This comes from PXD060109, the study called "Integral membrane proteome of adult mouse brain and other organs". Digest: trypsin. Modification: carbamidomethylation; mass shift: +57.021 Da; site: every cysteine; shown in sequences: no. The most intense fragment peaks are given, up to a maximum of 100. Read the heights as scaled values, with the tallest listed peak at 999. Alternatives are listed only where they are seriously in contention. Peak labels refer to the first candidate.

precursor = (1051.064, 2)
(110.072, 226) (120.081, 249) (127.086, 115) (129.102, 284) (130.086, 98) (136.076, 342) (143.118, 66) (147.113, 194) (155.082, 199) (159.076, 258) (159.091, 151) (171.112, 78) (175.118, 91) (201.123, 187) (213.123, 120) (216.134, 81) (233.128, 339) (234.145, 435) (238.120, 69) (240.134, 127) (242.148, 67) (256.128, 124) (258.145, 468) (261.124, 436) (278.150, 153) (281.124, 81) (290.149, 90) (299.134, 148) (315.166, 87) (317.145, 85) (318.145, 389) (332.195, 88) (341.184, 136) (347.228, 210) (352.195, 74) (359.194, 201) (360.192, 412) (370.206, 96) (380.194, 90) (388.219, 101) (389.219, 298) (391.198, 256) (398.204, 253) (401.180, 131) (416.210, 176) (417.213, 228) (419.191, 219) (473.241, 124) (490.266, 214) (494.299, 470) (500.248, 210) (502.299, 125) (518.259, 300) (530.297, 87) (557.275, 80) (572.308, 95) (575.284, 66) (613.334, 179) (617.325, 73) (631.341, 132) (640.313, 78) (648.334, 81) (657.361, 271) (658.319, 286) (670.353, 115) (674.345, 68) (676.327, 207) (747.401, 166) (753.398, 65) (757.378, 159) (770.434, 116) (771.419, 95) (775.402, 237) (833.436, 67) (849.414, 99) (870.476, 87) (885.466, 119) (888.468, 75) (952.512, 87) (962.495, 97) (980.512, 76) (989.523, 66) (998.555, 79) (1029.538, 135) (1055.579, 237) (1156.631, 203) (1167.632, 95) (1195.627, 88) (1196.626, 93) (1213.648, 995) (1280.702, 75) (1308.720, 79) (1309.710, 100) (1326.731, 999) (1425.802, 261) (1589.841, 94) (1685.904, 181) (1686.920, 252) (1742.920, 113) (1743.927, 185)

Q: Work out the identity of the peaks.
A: 1326.731 y12, 1213.648 y11, 494.299 y4, 258.145 b3, 261.124 int(PY), 234.145 y2, 360.192 int(PYV), 318.145 int(GPY), 136.076 imm(Y), 233.128 int(PY-CO), 658.319 b7-H2O, 129.102 y1-H2O, 657.361 y5, 1425.802 y13, 159.076 b2, 398.204 b5-H2O, 1686.920 y15 isotope, 120.081 imm(F), 1055.579 y9, 775.402 b8, 417.213 int(GPYV), 419.191 int(TGPY), 347.228 y3, 676.327 b7, 1156.631 y10, 359.194 b4, 155.082 int(GP), 147.113 y1, 201.123 int(VT), 1743.927 y16 isotope, 1685.904 y15, 416.210 b5, 747.401 a8, 757.378 b8-H2O, 341.184 b4-H2O, 631.341 int(PYVLGT), 240.134 b3-H2O, 256.128 int(TGP), 885.466 y7, 770.434 y6, 127.086 int(GP-CO), 1742.920 y16, 388.219 a5, 1309.710 y12-NH3, 130.086 y1-NH3, 1589.841 b16-H2O, 1196.626 y11-NH3, 1195.627 y11-H2O, 315.166 int(GVTG), 530.297 int(PYVLG), 870.476 b9-H2O, 648.334 a7, 216.134 y2-H2O, 998.555 y8, 1308.720 y12-H2O, 171.112 int(LG), 888.468 b9, 238.120 int(TGP-H2O), 143.118 int(LG-CO)

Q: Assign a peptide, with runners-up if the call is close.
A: {"TGVTGPYVLGTGLS[Formyl]LYFLSK": "probable, 90%"}

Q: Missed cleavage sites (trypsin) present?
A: There are none.

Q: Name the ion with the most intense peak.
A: The peak at m/z 1326.731 belongs to y12, i.e. the last 12 residues (LGTGLSLYFLSK), charge 1+.